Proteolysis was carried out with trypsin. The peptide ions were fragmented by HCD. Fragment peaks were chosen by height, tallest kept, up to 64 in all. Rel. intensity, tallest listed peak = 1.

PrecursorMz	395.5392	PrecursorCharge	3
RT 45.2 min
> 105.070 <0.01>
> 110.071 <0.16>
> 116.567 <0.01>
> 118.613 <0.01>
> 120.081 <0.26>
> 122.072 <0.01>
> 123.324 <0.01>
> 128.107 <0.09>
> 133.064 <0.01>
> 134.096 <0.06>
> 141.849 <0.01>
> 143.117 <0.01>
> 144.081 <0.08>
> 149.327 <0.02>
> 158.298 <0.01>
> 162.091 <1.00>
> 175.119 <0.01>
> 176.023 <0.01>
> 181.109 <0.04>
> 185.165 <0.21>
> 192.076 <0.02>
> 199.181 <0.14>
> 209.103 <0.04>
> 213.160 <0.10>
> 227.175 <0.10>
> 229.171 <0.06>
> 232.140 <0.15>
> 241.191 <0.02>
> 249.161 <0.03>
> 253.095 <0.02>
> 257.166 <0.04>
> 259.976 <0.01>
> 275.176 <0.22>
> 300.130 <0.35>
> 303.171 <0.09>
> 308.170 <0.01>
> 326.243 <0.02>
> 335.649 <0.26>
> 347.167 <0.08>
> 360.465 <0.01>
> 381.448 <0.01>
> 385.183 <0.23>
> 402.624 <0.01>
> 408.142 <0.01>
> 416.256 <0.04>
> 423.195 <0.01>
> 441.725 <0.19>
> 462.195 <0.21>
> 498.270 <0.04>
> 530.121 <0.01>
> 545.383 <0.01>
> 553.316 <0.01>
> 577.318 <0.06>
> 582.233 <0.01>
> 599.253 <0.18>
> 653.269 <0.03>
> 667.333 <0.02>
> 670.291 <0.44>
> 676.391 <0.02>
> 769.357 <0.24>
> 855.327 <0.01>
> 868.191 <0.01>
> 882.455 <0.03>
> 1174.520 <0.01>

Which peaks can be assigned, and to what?
a1 (162.091), y6 (670.291), y5++ (300.130), imm(F) (120.081), y6++ (335.649), y7 (769.357), y7++ (385.183), a2 (275.176), IV-CO internal (185.165), y4 (462.195), y8++ (441.725), y5 (599.253), imm(H) (110.071), y2 (232.140), LI-CO internal (199.181), LI internal (227.175), IV internal (213.160), b2 (303.171), y3 (347.167), y9++ (498.270), AH internal (209.103), b3 (416.256), AH-CO internal (181.109), y6-NH3 (653.269), HD internal (253.095), LIV internal (326.243), y5-NH3 (582.233), y1 (175.119), VAH internal (308.170)

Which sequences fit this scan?
(+42.01)-FLIVAHDDGR
Reliability: high

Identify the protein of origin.
Fascin (FSCN1, Q16658), residues 91 to 100.

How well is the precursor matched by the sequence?
The theoretical m/z is 395.5401, which gives an error of -2.4 ppm.

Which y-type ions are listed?
y1, y2, y3, y4, y5, y6, y7, y8 and y9.

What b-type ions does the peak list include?
b2 and b3.